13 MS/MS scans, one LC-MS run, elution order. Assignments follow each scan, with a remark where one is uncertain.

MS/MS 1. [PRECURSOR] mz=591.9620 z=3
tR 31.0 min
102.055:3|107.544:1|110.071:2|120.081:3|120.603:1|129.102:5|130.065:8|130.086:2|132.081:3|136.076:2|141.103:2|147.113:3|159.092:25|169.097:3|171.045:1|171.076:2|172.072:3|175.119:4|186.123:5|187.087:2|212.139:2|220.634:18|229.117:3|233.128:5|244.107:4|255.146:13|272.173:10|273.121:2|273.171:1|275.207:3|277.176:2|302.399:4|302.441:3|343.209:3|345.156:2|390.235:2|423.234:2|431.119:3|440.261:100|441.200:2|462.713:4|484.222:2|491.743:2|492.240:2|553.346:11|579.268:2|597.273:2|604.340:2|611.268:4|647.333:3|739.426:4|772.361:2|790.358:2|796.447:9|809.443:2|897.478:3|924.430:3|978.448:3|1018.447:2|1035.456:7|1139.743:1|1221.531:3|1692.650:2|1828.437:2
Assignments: 141.103 internal PA-CO, 159.092 imm. W, 169.097 internal PA, 172.072 b(2), 175.119 y(1), 220.634 y(4)++, 244.107 internal GW, 255.146 y(2)-NH3, 272.173 y(2), 273.121 b(3), 277.176 y(5)++, 343.209 y(3), 345.156 b(6)++, 423.234 y(4)-NH3, 440.261 y(4), 553.346 y(5), 611.268 b(11)++, 739.426 y(6), 790.358 b(7), 796.447 y(7), 1035.456 b(10), 1221.531 b(11)
Peptide matches:
1. GNTAK[Carbamidomethyl]C[Carbamidomethyl]TSTGWIPAPR, probability 0.70
2. something else, probability 0.30

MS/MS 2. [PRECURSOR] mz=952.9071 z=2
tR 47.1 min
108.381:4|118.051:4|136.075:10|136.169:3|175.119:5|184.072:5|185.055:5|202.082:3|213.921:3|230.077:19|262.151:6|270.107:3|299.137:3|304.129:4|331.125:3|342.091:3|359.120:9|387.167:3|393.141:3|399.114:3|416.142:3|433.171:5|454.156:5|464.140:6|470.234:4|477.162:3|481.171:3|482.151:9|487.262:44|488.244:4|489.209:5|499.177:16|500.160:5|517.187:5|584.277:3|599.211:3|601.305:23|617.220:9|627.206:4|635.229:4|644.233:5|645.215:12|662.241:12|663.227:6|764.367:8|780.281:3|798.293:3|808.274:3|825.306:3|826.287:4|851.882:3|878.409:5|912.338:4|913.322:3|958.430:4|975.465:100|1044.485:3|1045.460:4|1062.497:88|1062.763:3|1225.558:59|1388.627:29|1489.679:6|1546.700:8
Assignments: 136.075 imm. Y, 175.119 y(1), 202.082 a(2), 230.077 b(2), 262.151 y(2), 299.137 internal SPN, 331.125 a(3), 342.091 b(3)-NH3, 359.120 b(3), 399.114 b(4)-NH3, 416.142 b(4), 470.234 y(4)-NH3, 487.262 y(4), 489.209 internal PNYN, 499.177 b(5)-H2O, 500.160 b(5)-NH3, 517.187 b(5), 584.277 y(5)-NH3, 601.305 y(5), 662.241 b(6)-H2O, 663.227 b(6)-NH3, 764.367 y(6), 825.306 b(7)-H2O, 826.287 b(7)-NH3, 878.409 y(7), 912.338 b(8)-H2O, 913.322 b(8)-NH3, 958.430 y(8)-NH3, 975.465 y(8), 1044.485 y(9)-H2O, 1045.460 y(9)-NH3, 1062.497 y(9), 1225.558 y(10), 1388.627 y(11), 1489.679 y(12), 1546.700 y(13)
Peptide matches:
1. NN[Deamidated]EGTYYSPNYNPQSR, probability 0.90
2. N[Deamidated]NEGTYYSPNYNPQSR, probability 0.05
These differ only in where the modification sits.

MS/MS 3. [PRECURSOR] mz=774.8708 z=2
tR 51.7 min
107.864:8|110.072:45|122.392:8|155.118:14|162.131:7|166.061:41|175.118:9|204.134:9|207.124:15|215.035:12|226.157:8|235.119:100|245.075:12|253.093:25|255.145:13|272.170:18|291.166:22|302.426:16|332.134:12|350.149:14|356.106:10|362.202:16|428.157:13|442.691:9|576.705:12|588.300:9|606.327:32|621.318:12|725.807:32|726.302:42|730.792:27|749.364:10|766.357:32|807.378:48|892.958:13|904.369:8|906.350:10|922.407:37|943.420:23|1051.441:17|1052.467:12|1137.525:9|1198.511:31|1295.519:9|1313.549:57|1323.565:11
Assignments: 155.118 b(1), 204.134 y(2), 226.157 b(2), 291.166 y(3), 362.202 y(4), 606.327 y(6), 766.357 precursor-NH3++, 943.420 b(8), 1137.525 y(10), 1323.565 y(12)
Peptide matches:
1. [Delta:H(2)C(2)]-KAADDTWEPFASGK, probability 0.85
2. something else, probability 0.15

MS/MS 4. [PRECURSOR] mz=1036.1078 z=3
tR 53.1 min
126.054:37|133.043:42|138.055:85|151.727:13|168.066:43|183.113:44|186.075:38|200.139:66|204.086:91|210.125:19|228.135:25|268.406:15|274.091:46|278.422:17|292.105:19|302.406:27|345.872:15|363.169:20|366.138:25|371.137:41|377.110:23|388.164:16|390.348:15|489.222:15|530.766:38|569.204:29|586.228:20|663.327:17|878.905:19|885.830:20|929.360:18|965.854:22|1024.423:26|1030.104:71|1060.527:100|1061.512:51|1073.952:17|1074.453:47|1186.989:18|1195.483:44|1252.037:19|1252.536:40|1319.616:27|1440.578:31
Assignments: 133.043 imm. C(cam), 200.139 a(2), 210.125 b(2)-H2O, 228.135 b(2), 371.137 b(3)-NH3, 388.164 b(3), 489.222 b(4), 530.766 y(9)++, 586.228 b(5)-H2O, 663.327 y(5), 878.905 y(15)++, 885.830 b(15)-NH3++, 965.854 b(16)-NH3++, 1030.104 precursor-H2O+++, 1060.527 y(9), 1073.952 y(18)++, 1186.989 y(20)-NH3++, 1195.483 y(20)++, 1252.037 y(21)++, 1252.536 y(21)++ isotope, 1319.616 y(11)
Peptide matches:
1. QVC[Carbamidomethyl]TDINEC[Carbamidomethyl]ETGQHN[Deamidated]C[Carbamidomethyl]VPNSVC[Carbamidomethyl]INTR, probability 0.75
2. QVC[Carbamidomethyl]TDINEC[Carbamidomethyl]ETGQ[Deamidated]HNC[Carbamidomethyl]VPNSVC[Carbamidomethyl]INTR, probability 0.10
These differ only in where the modification sits.

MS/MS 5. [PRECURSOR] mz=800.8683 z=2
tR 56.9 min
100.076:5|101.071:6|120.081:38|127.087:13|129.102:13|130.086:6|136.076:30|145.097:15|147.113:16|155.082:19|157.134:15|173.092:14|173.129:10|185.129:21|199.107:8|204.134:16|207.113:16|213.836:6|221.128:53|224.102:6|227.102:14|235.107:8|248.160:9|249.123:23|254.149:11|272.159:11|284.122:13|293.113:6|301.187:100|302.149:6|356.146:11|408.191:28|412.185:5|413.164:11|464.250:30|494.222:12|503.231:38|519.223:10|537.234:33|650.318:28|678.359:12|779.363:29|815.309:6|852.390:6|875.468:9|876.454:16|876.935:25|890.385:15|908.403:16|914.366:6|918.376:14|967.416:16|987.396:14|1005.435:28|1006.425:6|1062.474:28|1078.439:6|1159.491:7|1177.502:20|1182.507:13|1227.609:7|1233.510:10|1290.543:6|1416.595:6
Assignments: 101.071 imm. Q, 120.081 imm. F, 129.102 y(1)-H2O, 130.086 y(1)-NH3, 136.076 imm. Y, 147.113 y(1), 157.134 a(2), 185.129 b(2), 204.134 y(2), 254.149 b(3)-H2O, 272.159 b(3), 301.187 y(3), 464.250 y(4), 852.390 y(7), 967.416 y(8), 1078.439 y(9)-NH3, 1182.507 y(10)
Peptide matches:
1. IASFSQN[Deamidated]C[Carbamidomethyl]DIYPGK, probability 0.99

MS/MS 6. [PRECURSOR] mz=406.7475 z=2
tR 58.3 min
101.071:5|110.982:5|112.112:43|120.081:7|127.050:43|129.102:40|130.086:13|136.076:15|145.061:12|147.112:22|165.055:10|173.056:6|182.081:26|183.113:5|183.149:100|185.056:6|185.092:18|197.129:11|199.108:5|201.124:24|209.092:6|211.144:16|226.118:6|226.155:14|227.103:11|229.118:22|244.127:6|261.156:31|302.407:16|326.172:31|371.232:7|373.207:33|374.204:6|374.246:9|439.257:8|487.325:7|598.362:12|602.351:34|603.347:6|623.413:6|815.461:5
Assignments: 129.102 y(1)-H2O, 130.086 y(1)-NH3, 147.112 y(1), 183.149 a(2), 211.144 b(2), 244.127 y(2)-NH3, 261.156 y(2), 326.172 b(3), 439.257 b(4), 487.325 y(4), 602.351 y(5)
Peptide matches:
1. [Delta:H(2)C(2)]-ALDLINK, probability 0.85
2. something else, probability 0.15

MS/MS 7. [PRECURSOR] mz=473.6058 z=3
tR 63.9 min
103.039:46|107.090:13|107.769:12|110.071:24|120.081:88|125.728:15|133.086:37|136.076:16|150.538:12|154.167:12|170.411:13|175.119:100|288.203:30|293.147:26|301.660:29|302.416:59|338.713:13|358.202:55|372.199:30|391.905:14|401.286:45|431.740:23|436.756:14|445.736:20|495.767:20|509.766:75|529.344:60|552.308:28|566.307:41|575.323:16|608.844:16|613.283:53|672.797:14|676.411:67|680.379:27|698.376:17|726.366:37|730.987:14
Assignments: 120.081 imm. F, 136.076 imm. Y, 175.119 y(1), 288.203 y(2), 338.713 y(5)++, 372.199 b(6)++, 401.286 y(3), 445.736 b(7)++, 509.766 b(8)++, 529.344 y(4), 566.307 b(9)++, 613.283 b(5)-NH3, 676.411 y(5), 726.366 b(6)-NH3
Peptide matches:
1. RRD[Dehydrated]GYLFQLLR, probability 0.85
2. something else, probability 0.15

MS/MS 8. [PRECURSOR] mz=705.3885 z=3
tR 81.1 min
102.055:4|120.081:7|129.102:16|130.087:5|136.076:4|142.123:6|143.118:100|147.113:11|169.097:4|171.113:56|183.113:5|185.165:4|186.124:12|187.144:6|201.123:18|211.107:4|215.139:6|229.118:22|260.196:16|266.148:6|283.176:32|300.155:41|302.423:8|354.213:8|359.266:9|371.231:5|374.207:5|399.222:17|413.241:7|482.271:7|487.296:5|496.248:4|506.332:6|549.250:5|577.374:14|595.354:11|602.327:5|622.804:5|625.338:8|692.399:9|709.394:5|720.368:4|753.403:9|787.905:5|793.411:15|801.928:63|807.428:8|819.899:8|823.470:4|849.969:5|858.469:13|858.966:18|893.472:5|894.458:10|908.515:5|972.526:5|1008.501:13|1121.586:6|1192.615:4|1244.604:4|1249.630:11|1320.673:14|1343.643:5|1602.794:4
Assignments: 102.055 imm. E, 120.081 imm. F, 129.102 y(1)-H2O, 130.087 y(1)-NH3, 143.118 a(2), 147.113 y(1), 171.113 b(2), 201.123 internal VE-CO, 211.107 internal VE-H2O, 229.118 internal VE, 260.196 y(2), 300.155 b(3), 359.266 y(3), 371.231 a(4), 399.222 b(4), 506.332 y(4), 577.374 y(5), 692.399 y(6), 753.403 y(14)++, 793.411 y(15)-NH3++, 801.928 y(15)++, 858.469 y(16)++, 858.966 y(16)++ isotope, 893.472 y(8), 972.526 y(18)++
Peptide matches:
1. AVEVLPK[Carboxymethyl]AGALNSNDAFVLK, probability 0.65
2. something else, probability 0.35

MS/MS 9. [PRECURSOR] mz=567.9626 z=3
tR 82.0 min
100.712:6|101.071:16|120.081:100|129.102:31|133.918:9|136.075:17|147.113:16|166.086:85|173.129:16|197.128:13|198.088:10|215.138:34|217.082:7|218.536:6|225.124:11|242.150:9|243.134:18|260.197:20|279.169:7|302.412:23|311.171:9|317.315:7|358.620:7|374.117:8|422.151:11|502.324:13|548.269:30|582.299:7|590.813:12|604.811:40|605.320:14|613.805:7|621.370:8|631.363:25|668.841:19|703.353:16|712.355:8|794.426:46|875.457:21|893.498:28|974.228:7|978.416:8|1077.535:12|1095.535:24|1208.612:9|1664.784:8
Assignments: 101.071 imm. Q, 120.081 imm. F, 166.086 y(1), 197.128 internal LT-H2O, 215.138 internal LT, 217.082 internal TD, 225.124 internal EL-H2O, 242.150 internal LQ, 243.134 internal EL, 279.169 y(2), 374.117 internal DEE, 548.269 b(9)++, 604.811 b(10)++, 621.370 b(5), 668.841 b(11)++, 703.353 b(12)-H2O++, 712.355 b(12)++, 1095.535 b(9), 1208.612 b(10)
Peptide matches:
1. LKHELTDEELQSLF, probability 0.90

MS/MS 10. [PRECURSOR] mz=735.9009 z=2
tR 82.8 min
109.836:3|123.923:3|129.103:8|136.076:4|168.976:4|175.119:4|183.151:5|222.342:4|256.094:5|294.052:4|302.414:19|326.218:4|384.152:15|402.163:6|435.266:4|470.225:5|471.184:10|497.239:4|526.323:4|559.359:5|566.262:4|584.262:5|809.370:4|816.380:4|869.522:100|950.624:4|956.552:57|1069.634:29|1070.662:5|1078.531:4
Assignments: 175.119 y(1), 256.094 b(3)-H2O, 384.152 b(5)-H2O, 402.163 b(5), 435.266 y(9)++, 497.239 b(6)-H2O, 526.323 y(11)-H2O++, 559.359 y(5), 584.262 b(7)-H2O, 869.522 y(9), 956.552 y(10), 1069.634 y(11)
Peptide matches:
1. GSEGALSPGGVASLLR, probability 0.90

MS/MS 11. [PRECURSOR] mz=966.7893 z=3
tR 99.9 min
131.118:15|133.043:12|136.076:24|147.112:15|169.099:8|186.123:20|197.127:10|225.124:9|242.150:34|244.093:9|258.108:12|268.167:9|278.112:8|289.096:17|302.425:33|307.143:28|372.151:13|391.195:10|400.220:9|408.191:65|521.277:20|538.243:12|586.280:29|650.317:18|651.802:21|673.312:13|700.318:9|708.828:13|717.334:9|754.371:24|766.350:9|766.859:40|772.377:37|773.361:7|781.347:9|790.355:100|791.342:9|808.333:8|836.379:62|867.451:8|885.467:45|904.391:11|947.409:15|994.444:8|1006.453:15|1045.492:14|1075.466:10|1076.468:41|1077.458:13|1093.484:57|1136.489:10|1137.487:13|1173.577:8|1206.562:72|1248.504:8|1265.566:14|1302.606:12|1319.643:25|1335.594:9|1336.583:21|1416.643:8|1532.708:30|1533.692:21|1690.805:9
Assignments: 133.043 imm. C(cam), 136.076 imm. Y, 147.112 y(1), 242.150 internal IQ, 244.093 internal EN, 258.108 internal QE, 278.112 internal NY, 289.096 internal C[Carbamidomethyl]Q, 307.143 y(2), 372.151 internal QEN, 391.195 internal NYL, 408.191 y(3), 521.277 y(4), 538.243 y(9)-H2O++, 586.280 b(5), 650.317 y(5), 651.802 b(11)++, 673.312 b(6), 700.318 b(12)-NH3++, 708.828 b(12)++, 754.371 b(7)-H2O, 772.377 b(7), 781.347 b(13)-H2O++, 790.355 b(13)++, 836.379 y(7), 867.451 b(8)-H2O, 885.467 b(8), 947.409 y(8)-H2O, 1045.492 b(9), 1075.466 y(9)-H2O, 1076.468 y(9)-NH3, 1093.484 y(9), 1206.562 y(10), 1302.606 b(11), 1319.643 y(11), 1416.643 b(12)
Peptide matches:
1. DGEK[Carbamidomethyl]VSVLC[Carbamidomethyl]QENYLIQEGEEITC[Carbamidomethyl]K, probability 0.60
2. DGE[Carbamidomethyl]KVSVLC[Carbamidomethyl]QENYLIQEGEEITC[Carbamidomethyl]K, probability 0.05
3. D[Carbamidomethyl]GEKVSVLC[Carbamidomethyl]QENYLIQEGEEITC[Carbamidomethyl]K, probability 0.05
4. something else, probability 0.30
These differ only in where the modification sits.

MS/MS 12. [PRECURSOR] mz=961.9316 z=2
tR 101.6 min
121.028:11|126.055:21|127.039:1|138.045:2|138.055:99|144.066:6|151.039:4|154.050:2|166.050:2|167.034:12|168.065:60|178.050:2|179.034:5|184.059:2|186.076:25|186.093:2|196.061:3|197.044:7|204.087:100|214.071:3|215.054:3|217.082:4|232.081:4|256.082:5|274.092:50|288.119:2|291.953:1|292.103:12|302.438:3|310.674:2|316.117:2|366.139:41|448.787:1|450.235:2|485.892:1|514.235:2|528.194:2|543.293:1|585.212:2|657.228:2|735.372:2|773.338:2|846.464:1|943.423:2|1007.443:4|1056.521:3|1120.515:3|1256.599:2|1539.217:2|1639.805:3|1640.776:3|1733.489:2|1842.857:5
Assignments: 217.082 b(2), 288.119 b(3), 450.235 y(4)-CH4SO, 514.235 y(4), 585.212 b(6)-H2O, 773.338 y(6), 1007.443 y(8), 1056.521 y(9)-CH4SO, 1120.515 y(9)
Peptide matches:
1. SEAEDASLLSFMQGYM[Oxidation]K, probability 0.65
2. something else, probability 0.35

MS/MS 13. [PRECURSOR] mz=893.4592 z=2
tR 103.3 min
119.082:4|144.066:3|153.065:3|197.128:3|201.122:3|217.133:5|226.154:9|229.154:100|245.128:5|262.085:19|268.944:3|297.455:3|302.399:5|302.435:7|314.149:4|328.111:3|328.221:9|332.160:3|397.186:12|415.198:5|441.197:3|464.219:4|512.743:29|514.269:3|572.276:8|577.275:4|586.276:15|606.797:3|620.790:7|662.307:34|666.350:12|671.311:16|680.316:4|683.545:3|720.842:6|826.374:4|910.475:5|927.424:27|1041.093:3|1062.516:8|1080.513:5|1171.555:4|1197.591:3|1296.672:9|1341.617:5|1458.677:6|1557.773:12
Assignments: 197.128 internal VP, 201.122 internal TV, 217.133 internal PF-CO, 226.154 internal PK, 229.154 y(2), 245.128 internal PF, 262.085 b(2), 314.149 internal PFS-H2O, 328.111 internal PDD, 328.221 y(3), 332.160 internal PFS, 441.197 internal PDDL, 464.219 b(8)++, 512.743 b(9)++, 577.275 b(10)-H2O++, 586.276 b(10)++, 620.790 b(11)-H2O++, 666.350 internal PKPDDL, 671.311 b(12)-H2O++, 680.316 b(12)++, 720.842 b(13)-H2O++, 927.424 b(8), 1171.555 b(10), 1341.617 b(12)-H2O, 1458.677 b(13), 1557.773 b(14)
Peptide matches:
1. TC[Carbamidomethyl]PKPDDLPFSTVVPL, probability 0.90

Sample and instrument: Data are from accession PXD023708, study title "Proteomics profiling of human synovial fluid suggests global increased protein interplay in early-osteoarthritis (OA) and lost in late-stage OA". The sample under study is from Homo sapiens. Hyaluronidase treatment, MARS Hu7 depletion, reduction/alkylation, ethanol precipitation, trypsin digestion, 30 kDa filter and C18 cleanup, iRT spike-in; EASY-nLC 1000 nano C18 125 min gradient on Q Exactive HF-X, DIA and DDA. Sample conditions: material: synovial fluid; clinical group: knee osteoarthritis. Proteins were cut into peptides with trypsin. Fragmentation: HCD; instrument: Q Exactive HF-X.